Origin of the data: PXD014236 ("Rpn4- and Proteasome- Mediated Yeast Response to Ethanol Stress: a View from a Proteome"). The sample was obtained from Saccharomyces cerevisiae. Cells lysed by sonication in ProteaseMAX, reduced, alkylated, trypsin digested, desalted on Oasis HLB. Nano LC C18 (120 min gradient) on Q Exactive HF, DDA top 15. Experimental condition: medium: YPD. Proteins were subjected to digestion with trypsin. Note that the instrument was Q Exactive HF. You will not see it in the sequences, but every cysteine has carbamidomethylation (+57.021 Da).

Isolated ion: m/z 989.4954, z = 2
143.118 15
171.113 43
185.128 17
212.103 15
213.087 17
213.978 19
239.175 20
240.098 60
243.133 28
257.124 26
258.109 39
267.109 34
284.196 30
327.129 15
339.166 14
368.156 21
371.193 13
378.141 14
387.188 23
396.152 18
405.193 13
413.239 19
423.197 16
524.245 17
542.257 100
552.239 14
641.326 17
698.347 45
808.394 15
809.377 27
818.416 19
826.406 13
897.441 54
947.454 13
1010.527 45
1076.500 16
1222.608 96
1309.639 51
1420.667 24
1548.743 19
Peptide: VAIEQQSPDIAQGVHEEK
Confidence: 0.99
Close rivals: n/a
Mods: none; Formula: C84H136N24O31; Monoisotopic mass: 1976.9803 Da; Error: -2.1 ppm; Bonds covered: 12 of 17; Taxon: Saccharomyces cerevisiae
Peak assignments:
a2 143.118
b2 171.113
internal AI 185.128
internal PD 213.087
internal EQ-H2O 240.098
internal IE 243.133
internal QQ 257.124
internal EQ 258.109
internal HE 267.109
b3 284.196
internal IEQ 371.193
internal HEE-H2O 378.141
y3-H2O 387.188
internal HEE 396.152
y3 405.193
b4 413.239
internal GVHE 423.197
y4-H2O 524.245
y4 542.257
y5 641.326
y6 698.347
y7-H2O 808.394
y7-NH3 809.377
y7 826.406
y8 897.441
y9 1010.527
y11 1222.608
y12 1309.639
y13-NH3 1420.667